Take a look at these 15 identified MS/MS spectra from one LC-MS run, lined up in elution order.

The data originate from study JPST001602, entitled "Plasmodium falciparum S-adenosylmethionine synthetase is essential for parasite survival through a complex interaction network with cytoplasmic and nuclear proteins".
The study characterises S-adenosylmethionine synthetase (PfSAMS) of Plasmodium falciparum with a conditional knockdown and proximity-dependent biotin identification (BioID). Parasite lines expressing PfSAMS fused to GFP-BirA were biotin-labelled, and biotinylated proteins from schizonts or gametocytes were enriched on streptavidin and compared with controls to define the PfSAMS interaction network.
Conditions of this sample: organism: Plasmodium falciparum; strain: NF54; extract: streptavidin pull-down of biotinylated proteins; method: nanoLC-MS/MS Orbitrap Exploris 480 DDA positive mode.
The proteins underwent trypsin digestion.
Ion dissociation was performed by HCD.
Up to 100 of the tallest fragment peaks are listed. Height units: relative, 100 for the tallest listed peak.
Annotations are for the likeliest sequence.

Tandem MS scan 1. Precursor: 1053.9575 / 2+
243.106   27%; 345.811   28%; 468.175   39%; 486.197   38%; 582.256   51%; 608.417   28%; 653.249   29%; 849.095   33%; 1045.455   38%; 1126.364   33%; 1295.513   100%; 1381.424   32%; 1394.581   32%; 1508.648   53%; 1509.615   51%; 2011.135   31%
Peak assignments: 1295.513 y11+, 1394.581 y12+, 1508.648 y13+, 243.106 b2+, 486.197 b4+, 468.175 b4-H2O+, 582.256 b5-NH3+, 1045.455 parent-NH3++
Rank 1: QNENINVSNNDNNMEETK
Estimated probability: 0.90
Could also be: none

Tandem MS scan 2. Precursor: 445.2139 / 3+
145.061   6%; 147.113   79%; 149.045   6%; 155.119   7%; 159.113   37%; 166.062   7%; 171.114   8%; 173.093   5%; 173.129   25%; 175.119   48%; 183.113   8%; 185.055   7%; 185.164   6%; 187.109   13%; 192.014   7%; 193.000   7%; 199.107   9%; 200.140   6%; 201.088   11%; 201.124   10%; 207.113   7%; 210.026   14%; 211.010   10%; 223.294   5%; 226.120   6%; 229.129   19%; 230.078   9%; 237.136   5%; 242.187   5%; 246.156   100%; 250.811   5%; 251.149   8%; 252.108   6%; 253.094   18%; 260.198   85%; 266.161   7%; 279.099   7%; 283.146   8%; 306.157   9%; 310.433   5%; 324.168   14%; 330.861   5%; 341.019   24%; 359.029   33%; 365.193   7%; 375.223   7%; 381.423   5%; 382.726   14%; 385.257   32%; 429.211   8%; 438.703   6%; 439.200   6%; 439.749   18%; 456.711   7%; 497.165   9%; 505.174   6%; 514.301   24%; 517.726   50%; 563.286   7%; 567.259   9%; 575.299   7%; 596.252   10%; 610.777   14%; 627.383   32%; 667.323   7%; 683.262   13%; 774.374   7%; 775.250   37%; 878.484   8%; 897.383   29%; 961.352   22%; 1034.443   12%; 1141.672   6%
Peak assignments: 147.113 y1+, 260.198 y2+, 375.223 y3+, 667.323 y5+, 897.383 y7+, 1034.443 y8+, 517.726 y8++, 567.259 y9++, 610.777 y10++, 201.124 b2+, 242.187 y2-H2O+, 183.113 b2-H2O+, 173.129 a2+, 306.157 SVH-H2O internal, 324.168 SVH internal, 497.165 HDDE internal
Rank 1: LSVHDDEYDIK
Estimated probability: 0.99
Could also be: none

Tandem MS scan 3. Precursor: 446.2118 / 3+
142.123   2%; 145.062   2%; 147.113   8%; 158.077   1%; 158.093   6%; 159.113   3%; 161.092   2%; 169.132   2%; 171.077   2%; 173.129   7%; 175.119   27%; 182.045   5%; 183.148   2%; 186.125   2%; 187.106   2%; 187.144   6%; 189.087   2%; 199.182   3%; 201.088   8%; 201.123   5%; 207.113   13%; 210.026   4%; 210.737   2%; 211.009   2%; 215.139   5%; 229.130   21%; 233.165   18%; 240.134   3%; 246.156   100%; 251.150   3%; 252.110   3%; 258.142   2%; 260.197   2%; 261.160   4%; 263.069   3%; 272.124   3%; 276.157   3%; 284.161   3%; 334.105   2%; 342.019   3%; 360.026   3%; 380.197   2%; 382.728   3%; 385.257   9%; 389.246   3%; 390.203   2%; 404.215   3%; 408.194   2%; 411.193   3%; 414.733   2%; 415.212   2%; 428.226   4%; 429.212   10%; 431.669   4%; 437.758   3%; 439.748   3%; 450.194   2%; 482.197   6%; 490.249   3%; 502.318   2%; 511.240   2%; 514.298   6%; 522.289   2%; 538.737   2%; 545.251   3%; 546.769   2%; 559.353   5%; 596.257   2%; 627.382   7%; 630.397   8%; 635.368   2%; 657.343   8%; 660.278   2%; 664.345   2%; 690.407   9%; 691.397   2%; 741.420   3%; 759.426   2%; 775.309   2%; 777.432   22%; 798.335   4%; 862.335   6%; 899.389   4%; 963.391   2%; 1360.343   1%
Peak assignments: 147.113 y1+, 408.194 y3+, 545.251 y4+, 660.278 y5+, 775.309 y6+, 862.335 y7+, 431.669 y7++, 963.391 y8+, 482.197 y8++, 261.160 b2+, 538.737 b9++, 798.335 y7-CH4SO+, 899.389 y8-CH4SO+, 450.194 y8-CH4SO++, 233.165 a2+
Rank 1: FILTSDDHM[Oxidation]NK
Estimated probability: 0.90
Could also be: none

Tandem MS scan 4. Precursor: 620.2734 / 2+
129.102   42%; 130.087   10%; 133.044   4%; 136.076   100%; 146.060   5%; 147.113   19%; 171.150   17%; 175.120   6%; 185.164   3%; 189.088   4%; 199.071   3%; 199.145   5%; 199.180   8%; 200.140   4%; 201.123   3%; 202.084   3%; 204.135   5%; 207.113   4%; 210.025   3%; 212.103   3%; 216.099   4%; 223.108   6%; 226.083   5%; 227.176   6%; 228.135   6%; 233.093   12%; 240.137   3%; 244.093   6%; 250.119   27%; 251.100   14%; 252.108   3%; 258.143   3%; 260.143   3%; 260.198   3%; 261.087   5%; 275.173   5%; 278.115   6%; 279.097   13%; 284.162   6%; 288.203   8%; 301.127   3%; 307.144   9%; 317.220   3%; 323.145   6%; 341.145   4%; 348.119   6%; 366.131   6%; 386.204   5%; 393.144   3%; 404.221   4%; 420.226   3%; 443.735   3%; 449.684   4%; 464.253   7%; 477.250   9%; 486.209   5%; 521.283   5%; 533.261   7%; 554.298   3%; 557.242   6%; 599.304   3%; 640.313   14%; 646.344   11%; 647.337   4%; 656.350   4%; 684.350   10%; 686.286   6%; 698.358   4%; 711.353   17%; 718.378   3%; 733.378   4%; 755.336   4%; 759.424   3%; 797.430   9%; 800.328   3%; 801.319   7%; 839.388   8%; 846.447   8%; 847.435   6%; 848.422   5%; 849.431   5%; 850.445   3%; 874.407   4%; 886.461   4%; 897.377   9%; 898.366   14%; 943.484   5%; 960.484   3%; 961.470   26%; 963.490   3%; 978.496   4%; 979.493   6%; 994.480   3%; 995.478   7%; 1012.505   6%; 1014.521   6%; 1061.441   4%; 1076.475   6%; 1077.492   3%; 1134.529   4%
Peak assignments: 147.113 y1+, 260.198 y2+, 420.226 y3+, 477.250 y4+, 640.313 y5+, 711.353 y6+, 874.407 y7+, 1076.475 y9+, 279.097 b2+, 366.131 b3+, 129.102 y1-H2O+, 130.087 y1-NH3+, 261.087 b2-H2O+, 348.119 b3-H2O+, 251.100 a2+, 133.044 C(cam) immonium, 136.076 Y immonium
Rank 1: YDSYAYGC[Carbamidomethyl]LK
Estimated probability: 0.99
Could also be: none

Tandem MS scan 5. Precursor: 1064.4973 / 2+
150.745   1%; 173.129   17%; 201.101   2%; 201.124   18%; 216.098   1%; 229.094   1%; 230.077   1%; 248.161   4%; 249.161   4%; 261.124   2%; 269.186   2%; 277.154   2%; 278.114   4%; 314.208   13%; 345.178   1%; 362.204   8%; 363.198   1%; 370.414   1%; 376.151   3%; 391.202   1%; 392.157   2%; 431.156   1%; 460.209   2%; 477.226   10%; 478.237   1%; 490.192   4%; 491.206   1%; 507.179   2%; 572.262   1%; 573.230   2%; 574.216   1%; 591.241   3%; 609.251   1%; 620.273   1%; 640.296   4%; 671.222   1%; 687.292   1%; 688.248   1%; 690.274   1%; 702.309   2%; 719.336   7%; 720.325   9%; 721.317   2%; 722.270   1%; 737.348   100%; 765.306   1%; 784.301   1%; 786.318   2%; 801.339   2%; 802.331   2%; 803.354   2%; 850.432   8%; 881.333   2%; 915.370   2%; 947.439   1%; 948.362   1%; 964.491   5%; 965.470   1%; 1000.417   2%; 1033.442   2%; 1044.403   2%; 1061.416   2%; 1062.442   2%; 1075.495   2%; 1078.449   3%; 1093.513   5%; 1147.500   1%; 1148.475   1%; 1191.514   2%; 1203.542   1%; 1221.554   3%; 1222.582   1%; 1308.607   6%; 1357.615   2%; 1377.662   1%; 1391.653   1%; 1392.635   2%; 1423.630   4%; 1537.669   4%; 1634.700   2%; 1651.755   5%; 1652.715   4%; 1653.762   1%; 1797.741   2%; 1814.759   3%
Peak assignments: 248.161 y2+, 362.204 y3+, 477.226 y4+, 640.296 y5+, 737.348 y6+, 850.432 y7+, 964.491 y8+, 1093.513 y9+, 1221.554 y10+, 1308.607 y11+, 1423.630 y12+, 1537.669 y13+, 1814.759 y15+, 201.124 b2+, 314.208 b3+, 1391.653 b12+, 1651.755 b14+, 345.178 y3-NH3+, 460.209 y4-NH3+, 719.336 y6-H2O+, 720.325 y6-NH3+, 947.439 y8-NH3+, 1075.495 y9-H2O+, 1203.542 y10-H2O+, 1634.700 y14-NH3+, 1797.741 y15-NH3+, 803.354 b7-NH3+, 1147.500 b10-NH3+, 173.129 a2+, 216.098 SQ internal, 229.094 NN internal, 230.077 ND internal, 249.161 IY-CO internal, 261.124 PY internal, 277.154 IY internal, 278.114 YN internal, 376.151 PYD internal, 392.157 YNN internal, 431.156 NNDS internal, 490.192 PYDN internal, 591.241 PYDNT internal
Rank 1: SIIYNNDSQENIPYDNTK
Estimated probability: 0.99
Could also be: none

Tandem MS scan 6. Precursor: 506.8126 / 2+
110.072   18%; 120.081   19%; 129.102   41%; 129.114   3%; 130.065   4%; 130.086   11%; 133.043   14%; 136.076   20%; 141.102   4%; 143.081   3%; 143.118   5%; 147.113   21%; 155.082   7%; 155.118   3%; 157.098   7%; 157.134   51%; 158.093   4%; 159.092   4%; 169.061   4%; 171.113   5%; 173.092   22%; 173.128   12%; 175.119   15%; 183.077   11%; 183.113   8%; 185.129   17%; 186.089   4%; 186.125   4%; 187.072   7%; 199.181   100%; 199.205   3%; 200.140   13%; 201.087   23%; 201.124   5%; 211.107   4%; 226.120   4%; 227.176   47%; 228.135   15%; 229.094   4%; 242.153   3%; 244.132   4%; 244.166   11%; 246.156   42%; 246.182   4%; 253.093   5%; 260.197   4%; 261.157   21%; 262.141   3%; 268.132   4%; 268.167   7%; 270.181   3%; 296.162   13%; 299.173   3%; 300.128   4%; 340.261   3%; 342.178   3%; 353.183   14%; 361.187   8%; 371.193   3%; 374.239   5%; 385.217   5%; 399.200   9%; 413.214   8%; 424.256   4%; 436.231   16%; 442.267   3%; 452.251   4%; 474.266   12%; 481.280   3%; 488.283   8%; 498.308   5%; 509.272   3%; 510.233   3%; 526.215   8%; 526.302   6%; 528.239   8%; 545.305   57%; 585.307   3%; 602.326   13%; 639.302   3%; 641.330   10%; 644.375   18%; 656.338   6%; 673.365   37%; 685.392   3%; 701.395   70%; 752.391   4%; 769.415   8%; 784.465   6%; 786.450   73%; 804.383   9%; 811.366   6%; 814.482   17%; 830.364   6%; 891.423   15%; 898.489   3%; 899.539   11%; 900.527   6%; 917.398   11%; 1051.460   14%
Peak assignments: 147.113 y1+, 261.157 y2+, 374.239 y3+, 488.283 y4+, 602.326 y5+, 673.365 y6+, 786.450 y7+, 899.539 y8+, 227.176 b2+, 340.261 b3+, 129.102 y1-H2O+, 130.086 y1-NH3+, 244.132 y2-NH3+, 585.307 y5-NH3+, 656.338 y6-NH3+, 385.217 y7-NH3++, 199.181 a2+, 299.173 LAN internal, 342.178 NNL internal, 413.214 LANN internal
Rank 1: LLLANNLNK
Estimated probability: 0.99
Could also be: none

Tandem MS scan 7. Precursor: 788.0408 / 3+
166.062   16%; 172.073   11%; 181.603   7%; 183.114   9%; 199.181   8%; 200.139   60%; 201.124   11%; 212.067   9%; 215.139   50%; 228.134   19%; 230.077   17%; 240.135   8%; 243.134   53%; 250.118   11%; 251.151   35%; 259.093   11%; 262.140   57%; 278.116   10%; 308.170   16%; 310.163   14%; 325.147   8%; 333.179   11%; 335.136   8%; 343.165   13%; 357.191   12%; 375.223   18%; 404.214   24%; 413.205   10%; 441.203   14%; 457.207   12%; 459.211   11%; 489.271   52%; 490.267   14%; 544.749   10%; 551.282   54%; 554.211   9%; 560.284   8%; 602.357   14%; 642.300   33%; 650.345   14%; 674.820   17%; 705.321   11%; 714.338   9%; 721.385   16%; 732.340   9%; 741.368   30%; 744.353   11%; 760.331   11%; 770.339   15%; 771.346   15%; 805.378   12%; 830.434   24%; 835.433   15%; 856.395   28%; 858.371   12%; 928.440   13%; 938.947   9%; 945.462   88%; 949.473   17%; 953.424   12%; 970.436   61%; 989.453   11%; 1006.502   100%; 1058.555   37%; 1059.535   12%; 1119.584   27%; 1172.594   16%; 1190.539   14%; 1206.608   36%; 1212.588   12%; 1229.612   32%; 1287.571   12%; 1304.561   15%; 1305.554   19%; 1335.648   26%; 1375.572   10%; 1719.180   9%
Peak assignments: 262.140 y2+, 375.223 y3+, 489.271 y4+, 602.357 y5+, 830.434 y7+, 945.462 y8+, 1058.555 y9+, 1172.594 y10+, 1229.612 y11+, 251.151 b2+, 308.170 b3+, 642.300 b6+, 741.368 b7+, 856.395 b8+, 970.436 b9+, 1190.539 b11+, 1304.561 b12+, 928.440 y8-NH3+, 1212.588 y11-NH3+, 953.424 b9-NH3+, 278.116 GYG internal, 335.136 YGN internal, 457.207 NIDN internal, 1305.554 b12+ iso1
Rank 1: IHGYGNVDNYGNIDNNINIDK
Estimated probability: 0.99
Could also be: none

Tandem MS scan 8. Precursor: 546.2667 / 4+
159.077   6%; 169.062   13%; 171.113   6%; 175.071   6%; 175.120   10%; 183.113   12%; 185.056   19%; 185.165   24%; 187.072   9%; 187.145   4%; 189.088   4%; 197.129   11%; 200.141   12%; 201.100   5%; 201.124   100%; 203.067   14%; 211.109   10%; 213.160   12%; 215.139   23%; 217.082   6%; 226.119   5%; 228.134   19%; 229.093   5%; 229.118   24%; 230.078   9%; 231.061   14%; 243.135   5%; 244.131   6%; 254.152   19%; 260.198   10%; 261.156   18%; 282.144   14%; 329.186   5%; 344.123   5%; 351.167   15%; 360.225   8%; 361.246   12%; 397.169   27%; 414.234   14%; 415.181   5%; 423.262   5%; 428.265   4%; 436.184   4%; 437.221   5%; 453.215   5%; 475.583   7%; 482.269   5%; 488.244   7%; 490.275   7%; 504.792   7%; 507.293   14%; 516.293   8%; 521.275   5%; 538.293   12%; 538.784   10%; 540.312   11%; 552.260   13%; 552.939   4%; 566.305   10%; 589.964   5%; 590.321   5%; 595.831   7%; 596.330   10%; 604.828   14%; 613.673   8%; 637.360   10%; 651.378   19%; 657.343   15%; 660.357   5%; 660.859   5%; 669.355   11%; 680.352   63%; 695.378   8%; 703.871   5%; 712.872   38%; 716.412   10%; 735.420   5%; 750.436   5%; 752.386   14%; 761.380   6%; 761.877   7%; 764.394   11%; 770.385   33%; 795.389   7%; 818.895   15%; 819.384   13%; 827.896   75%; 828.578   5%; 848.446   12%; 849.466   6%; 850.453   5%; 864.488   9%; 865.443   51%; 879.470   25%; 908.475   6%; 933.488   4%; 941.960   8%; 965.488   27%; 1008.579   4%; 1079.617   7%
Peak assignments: 260.198 y2+, 361.246 y3+, 637.360 y5+, 752.386 y6+, 1008.579 y8+, 504.792 y8++, 1079.617 y9+, 540.312 y9++, 604.828 y10++, 669.355 y11++, 712.872 y12++, 475.583 y12+++, 770.385 y13++, 827.896 y14++, 589.964 y15+++, 941.960 y16++, 187.072 b2+, 415.181 b4+, 595.831 y10-H2O++, 703.871 y12-H2O++, 761.380 y13-H2O++, 761.877 y13-NH3++, 818.895 y14-H2O++, 819.384 y14-NH3++, 169.062 b2-H2O+, 282.144 b3-H2O+, 159.077 a2+, 329.186 EAK internal, 596.330 y10-H2O++ iso1
Rank 1: EGLDIDDSEEAKKDFETLK
Estimated probability: 0.99
Could also be: none

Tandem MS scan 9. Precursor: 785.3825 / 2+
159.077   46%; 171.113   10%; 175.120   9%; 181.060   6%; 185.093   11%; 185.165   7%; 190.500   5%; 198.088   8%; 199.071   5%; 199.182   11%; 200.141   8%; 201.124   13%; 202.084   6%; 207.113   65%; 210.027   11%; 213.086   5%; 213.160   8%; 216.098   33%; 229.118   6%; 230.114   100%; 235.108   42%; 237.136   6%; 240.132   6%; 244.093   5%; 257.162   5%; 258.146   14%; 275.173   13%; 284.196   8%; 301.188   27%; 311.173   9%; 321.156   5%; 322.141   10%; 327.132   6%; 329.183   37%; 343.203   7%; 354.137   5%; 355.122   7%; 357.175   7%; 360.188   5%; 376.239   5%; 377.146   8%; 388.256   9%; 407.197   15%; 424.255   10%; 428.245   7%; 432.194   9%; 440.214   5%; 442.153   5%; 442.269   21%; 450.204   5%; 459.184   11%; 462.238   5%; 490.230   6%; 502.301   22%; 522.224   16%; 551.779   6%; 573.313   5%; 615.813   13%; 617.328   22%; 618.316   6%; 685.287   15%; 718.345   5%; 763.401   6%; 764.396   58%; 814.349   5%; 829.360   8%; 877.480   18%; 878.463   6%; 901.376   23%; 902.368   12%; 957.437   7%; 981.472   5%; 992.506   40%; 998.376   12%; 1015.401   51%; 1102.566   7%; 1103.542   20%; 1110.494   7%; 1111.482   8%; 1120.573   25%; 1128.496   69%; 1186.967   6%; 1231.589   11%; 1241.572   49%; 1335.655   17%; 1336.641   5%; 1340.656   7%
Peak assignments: 407.197 y3+, 522.224 y4+, 685.287 y5+, 1015.401 y8+, 1128.496 y9+, 1241.572 y10+, 1340.656 y11+, 159.077 b2+, 230.114 b3+, 329.183 b4+, 442.269 b5+, 258.146 y2-H2O+, 998.376 y8-NH3+, 311.173 b4-H2O+, 424.255 b5-H2O+, 301.188 a4+, 284.196 AVL internal
Rank 1: SAAVLLNSEYDMEK
Estimated probability: 0.99
Could also be: none

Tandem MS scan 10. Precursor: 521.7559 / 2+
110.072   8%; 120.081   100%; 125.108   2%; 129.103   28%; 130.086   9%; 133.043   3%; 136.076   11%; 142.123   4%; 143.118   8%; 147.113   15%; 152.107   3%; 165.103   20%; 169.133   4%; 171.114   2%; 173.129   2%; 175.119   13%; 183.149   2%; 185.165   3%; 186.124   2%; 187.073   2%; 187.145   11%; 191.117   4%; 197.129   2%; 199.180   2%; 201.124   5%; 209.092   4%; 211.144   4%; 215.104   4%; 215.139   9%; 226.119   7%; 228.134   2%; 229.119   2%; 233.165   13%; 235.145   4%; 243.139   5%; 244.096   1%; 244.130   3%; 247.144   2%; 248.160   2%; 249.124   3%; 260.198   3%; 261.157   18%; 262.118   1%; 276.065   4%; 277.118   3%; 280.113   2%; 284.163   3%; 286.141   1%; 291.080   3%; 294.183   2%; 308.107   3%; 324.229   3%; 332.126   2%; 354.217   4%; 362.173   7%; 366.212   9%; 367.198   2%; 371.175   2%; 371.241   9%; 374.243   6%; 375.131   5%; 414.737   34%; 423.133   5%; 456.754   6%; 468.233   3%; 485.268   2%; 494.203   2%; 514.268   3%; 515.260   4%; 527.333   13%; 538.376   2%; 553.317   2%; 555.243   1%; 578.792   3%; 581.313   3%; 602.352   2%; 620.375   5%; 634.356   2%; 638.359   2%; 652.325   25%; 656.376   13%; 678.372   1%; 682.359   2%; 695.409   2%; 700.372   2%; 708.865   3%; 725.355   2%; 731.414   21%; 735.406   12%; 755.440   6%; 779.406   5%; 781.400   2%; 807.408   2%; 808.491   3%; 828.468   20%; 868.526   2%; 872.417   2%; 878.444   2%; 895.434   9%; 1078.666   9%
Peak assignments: 147.113 y1+, 261.157 y2+, 374.243 y3+, 620.375 y5+, 735.406 y6+, 895.434 y7+, 308.107 b2+, 423.133 b3+, 129.103 y1-H2O+, 130.086 y1-NH3+, 244.130 y2-NH3+, 280.113 a2+, 362.173 DVF internal, 375.131 C[Carbamidomethyl]DV internal, 120.081 F immonium, 133.043 C(cam) immonium
Rank 1: FC[Carbamidomethyl]DVFLNK
Estimated probability: 0.99
Could also be: none
Looks chimeric with: IENKPLLVEGVPVR [z=3] - 175.119 y1+, 371.241 y3+, 527.333 y5+, 656.376 y6+, 695.409 b6+, 755.440 y7+, 808.491 b7+, 868.526 y8+, 1078.666 y10+

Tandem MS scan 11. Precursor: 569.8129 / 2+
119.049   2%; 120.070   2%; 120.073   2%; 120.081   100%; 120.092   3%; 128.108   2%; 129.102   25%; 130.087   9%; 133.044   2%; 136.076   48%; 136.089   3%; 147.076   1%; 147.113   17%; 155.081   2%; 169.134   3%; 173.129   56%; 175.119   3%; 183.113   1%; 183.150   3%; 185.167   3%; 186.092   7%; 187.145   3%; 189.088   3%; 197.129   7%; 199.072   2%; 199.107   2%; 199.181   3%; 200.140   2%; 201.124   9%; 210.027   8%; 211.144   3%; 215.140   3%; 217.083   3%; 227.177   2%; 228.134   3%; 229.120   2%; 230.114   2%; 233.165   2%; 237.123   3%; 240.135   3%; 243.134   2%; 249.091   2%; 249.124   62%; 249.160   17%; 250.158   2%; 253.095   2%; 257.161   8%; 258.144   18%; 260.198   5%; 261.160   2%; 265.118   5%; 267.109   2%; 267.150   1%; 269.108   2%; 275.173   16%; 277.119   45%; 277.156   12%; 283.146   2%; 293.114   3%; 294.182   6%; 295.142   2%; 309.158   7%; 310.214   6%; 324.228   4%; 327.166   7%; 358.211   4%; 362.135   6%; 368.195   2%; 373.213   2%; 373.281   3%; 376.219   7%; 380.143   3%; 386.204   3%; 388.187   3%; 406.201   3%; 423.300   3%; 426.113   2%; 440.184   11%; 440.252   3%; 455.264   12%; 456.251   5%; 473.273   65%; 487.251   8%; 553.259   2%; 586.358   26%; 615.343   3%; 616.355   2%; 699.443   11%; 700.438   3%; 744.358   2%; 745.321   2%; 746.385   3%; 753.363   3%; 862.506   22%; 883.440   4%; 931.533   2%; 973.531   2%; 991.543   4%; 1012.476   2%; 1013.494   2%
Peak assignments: 147.113 y1+, 275.173 y2+, 376.219 y3+, 473.273 y4+, 586.358 y5+, 699.443 y6+, 862.506 y7+, 991.543 y8+, 277.119 b2+, 440.184 b3+, 553.259 b4+, 129.102 y1-H2O+, 130.087 y1-NH3+, 257.161 y2-H2O+, 258.144 y2-NH3+, 358.211 y3-H2O+, 455.264 y4-H2O+, 456.251 y4-NH3+, 228.134 y4-H2O++, 973.531 y8-H2O+, 249.124 a2+, 183.150 LP-CO internal, 199.107 PT internal, 199.181 LL-CO internal, 211.144 LP internal, 227.177 LL internal, 230.114 TQ internal, 249.160 YL-CO internal, 265.118 EY-CO internal, 277.156 YL internal, 293.114 EY internal, 309.158 PTQ-H2O internal, 324.228 LLP internal, 327.166 PTQ internal, 388.187 EYL-H2O internal, 406.201 EYL internal, 440.252 LPTQ internal, 120.081 F immonium, 136.076 Y immonium
Rank 1: FEYLLPTQK
Estimated probability: 0.99
Could also be: none

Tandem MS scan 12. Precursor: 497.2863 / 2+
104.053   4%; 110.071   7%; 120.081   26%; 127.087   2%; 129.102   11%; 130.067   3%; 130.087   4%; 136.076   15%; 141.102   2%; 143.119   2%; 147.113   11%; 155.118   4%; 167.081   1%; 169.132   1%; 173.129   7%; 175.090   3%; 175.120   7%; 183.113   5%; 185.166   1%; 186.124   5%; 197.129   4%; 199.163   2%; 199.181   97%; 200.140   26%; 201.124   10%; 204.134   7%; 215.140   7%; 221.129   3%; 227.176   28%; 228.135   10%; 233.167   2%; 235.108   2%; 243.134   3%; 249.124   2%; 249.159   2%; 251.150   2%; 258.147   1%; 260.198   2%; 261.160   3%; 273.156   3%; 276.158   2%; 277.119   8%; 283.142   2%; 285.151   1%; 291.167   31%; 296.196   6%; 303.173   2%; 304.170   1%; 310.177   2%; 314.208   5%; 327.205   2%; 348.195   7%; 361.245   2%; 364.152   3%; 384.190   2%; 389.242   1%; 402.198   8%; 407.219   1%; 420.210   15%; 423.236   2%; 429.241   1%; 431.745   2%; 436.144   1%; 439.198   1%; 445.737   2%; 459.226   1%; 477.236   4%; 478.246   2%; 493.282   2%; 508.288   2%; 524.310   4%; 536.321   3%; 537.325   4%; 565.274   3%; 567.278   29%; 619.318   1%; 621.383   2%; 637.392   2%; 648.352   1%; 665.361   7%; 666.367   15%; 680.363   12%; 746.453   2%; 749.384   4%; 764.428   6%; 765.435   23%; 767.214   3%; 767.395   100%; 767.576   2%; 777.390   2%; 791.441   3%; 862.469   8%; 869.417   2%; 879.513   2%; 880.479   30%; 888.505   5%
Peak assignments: 147.113 y1+, 204.134 y2+, 291.167 y3+, 420.210 y4+, 567.278 y5+, 680.363 y6+, 767.395 y7+, 880.479 y8+, 227.176 b2+, 314.208 b3+, 129.102 y1-H2O+, 130.087 y1-NH3+, 186.124 y2-H2O+, 273.156 y3-H2O+, 402.198 y4-H2O+, 749.384 y7-H2O+, 862.469 y8-H2O+, 296.196 b3-H2O+, 199.181 a2+, 173.129 LS-CO internal, 183.113 LS-H2O internal, 201.124 LS internal, 233.167 LF-CO internal, 249.124 FE-CO internal, 261.160 LF internal, 277.119 FE internal, 348.195 SLF internal, 364.152 FES internal, 477.236 SLFE internal, 120.081 F immonium
Rank 1: ILSLFESGK
Estimated probability: 0.99
Could also be: none

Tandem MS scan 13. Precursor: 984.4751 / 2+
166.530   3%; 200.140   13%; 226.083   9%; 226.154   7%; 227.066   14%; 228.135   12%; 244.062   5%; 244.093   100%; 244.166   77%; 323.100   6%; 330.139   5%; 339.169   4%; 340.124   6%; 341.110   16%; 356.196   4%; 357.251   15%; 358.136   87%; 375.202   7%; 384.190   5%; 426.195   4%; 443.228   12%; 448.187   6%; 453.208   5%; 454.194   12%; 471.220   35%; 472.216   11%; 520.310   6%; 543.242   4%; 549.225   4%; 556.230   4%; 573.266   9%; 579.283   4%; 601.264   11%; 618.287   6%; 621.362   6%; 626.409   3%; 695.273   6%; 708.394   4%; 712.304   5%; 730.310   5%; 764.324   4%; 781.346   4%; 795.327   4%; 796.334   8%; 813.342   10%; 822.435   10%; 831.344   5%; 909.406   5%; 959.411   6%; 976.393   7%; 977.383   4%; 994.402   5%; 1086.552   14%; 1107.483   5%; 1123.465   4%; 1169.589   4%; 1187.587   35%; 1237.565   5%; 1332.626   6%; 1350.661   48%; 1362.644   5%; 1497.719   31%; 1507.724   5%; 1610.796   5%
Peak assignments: 244.166 y2+, 357.251 y3+, 520.310 y4+, 621.362 y5+, 708.394 y6+, 822.435 y7+, 1086.552 y9+, 1187.587 y10+, 1350.661 y11+, 1497.719 y12+, 1610.796 y13+, 244.093 b2+, 358.136 b3+, 471.220 b4+, 618.287 b5+, 781.346 b6+, 226.154 y2-H2O+, 1169.589 y10-H2O+, 1332.626 y11-H2O+, 226.083 b2-H2O+, 227.066 b2-NH3+, 340.124 b3-H2O+, 341.110 b3-NH3+, 453.208 b4-H2O+, 454.194 b4-NH3+, 601.264 b5-NH3+, 764.324 b6-NH3+, 330.139 a3+, 443.228 a4+, 200.140 NL-CO internal, 228.135 NL internal, 356.196 QNL internal, 375.202 NLF internal
Rank 1: DQNLFYTTYNSTYIPK
Estimated probability: 0.99
Could also be: none

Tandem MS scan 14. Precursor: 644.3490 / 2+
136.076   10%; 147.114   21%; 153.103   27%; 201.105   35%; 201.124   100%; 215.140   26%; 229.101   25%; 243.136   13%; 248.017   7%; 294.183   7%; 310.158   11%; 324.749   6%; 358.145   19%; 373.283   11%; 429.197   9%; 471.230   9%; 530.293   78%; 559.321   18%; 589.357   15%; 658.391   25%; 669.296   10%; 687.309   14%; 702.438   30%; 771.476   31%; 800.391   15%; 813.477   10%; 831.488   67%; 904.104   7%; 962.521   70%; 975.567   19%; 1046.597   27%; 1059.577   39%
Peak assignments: 147.114 y1+, 373.283 y3+, 589.357 y5+, 702.438 y6+, 831.488 y7+, 962.521 y8+, 1059.577 y9+, 530.293 y9++, 813.477 y7-H2O+, 201.124 a2+, 201.105 PM-CO internal, 215.140 EL-CO internal, 229.101 PM internal, 243.136 EL internal, 358.145 PME internal, 471.230 IPME internal, 687.309 PMELSE internal
Rank 1: DIPMELSELLK
Estimated probability: 0.99
Could also be: none

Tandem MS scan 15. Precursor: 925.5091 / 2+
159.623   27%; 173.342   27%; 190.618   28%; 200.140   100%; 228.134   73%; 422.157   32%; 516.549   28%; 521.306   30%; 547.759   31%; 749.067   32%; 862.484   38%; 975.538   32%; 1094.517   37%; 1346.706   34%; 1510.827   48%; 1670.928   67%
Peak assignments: 521.306 y4+, 862.484 y7+, 1346.706 y11+, 228.134 b2+, 200.140 a2+, 422.157 YEE internal
Rank 1: NILYEEIINNINLFK
Estimated probability: 0.90
Could also be: none